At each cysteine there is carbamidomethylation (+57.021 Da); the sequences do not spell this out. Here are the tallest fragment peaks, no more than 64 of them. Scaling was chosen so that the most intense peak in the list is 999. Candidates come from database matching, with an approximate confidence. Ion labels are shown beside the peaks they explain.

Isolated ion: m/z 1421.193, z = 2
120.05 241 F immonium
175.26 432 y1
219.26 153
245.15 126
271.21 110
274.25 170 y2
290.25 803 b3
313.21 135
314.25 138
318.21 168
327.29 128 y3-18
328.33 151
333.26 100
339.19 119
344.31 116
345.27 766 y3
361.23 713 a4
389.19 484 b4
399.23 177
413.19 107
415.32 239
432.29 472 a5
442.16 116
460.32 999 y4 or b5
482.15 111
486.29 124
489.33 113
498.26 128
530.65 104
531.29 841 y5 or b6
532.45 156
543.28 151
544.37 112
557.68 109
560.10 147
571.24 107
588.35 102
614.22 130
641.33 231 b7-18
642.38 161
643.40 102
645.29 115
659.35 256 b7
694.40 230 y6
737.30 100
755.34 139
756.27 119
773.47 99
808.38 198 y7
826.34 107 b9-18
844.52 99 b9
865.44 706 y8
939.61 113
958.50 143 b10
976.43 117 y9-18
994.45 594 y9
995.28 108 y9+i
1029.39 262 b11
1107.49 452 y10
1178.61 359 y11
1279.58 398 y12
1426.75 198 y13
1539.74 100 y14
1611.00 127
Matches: {"AAFVAAQQGNASDALFTAIEGNYADAVR": "99%"}
Mods: none
Calculated monoisotopic mass: 2840.3729 Da
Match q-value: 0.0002
Measured neutral mass: 2840.371 Da
Stretches of unproven order: A1-F3, A5-Q7, Q8-G9, S12-A14, Y23-D25

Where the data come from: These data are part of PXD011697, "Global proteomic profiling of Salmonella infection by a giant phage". Sample conditions: organism: Salmonella enterica serovar Typhimurium; material: cells; medium: M9CA medium with glucose. Peptides were generated by digestion with trypsin. The instrument in this experiment was Orbitrap Fusion Lumos. Fragments were measured at unit resolution, so match them within 0.5 m/z.